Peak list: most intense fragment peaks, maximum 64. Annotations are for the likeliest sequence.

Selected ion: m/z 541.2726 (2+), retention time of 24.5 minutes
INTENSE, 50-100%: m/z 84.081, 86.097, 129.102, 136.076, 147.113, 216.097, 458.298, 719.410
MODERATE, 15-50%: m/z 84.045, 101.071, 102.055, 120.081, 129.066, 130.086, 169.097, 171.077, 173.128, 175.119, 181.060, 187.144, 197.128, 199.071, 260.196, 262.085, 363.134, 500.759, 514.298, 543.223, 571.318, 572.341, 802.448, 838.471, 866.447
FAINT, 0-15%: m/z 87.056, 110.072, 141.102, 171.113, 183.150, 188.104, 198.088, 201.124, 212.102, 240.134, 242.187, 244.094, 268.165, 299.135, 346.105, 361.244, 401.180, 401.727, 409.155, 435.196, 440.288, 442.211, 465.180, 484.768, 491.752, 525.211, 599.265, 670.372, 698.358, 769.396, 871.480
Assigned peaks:
84.081 → K-NH3 immonium
86.097 → L/I immonium
87.056 → N immonium
120.081 → F immonium
129.102 → y1-H2O
130.086 → y1-NH3
147.113 → y1
188.104 → a2
198.088 → b2-H2O
199.071 → b2-NH3
212.102 → internal-NP
216.097 → b2
242.187 → y2-H2O
260.196 → y2
262.085 → internal-NM(ox)
299.135 → b3-CH4SO
346.105 → b3-NH3
361.244 → y3
363.134 → b3
409.155 → internal-NM(ox)F
440.288 → y4-H2O
458.298 → y4
572.341 → y5
719.410 → y6
802.448 → y7-CH4SO
866.447 → y7
Ranked matches:
1. TNM(ox)FNPTIK 99%
Modified residues: oxidation on M3; Formula: C47H76N12O15S; Calculated mass: 1080.5274 Da; Error: +3.0 ppm; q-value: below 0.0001; Protein's organism: Sordaria macrospora; Residues whose order the peaks leave open: T1-N2

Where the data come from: This sample is of Sordaria macrospora origin. Sample conditions: strain: R19027 (wild type); genotype: wild type; genome: PRJNA391581; material: mycelium; time: 7 days; medium: BMM liquid medium; method: trypsin digestion, pH 8. Proteins were cut into peptides with trypsin.